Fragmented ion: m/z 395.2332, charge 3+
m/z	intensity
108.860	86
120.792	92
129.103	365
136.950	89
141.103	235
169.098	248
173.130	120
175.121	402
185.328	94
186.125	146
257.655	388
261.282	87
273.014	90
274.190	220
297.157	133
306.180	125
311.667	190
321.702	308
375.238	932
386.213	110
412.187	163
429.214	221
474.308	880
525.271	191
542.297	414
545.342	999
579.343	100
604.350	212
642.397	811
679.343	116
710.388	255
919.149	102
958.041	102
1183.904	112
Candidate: GKENLPAVTVR
Confidence: almost certain, 99%
Next best: nothing close
Formula: C51H90N16O16
Calculated mass: 1182.6721 Da
Mass error: +4.8 ppm
Intensity explained: 71%
Residues whose order the peaks leave open: G1-K2, E3-N4
Peak identities: b2-NH3 169.098 | y1 175.121 | b2 186.125 | y2 274.190 | b3-H2O 297.157 | b6-NH3(2+) 311.667 | y6(2+) 321.702 | y3 375.238 | b4-NH3 412.187 | b4 429.214 | y4 474.308 | b5-NH3 525.271 | b5 542.297 | y5 545.342 | y6 642.397 | b7 710.388

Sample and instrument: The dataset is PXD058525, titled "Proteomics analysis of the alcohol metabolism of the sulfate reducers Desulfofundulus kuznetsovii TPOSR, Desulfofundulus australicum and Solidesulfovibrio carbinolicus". Proteins were digested with trypsin. These are HCD spectra acquired on Orbitrap Exploris 480.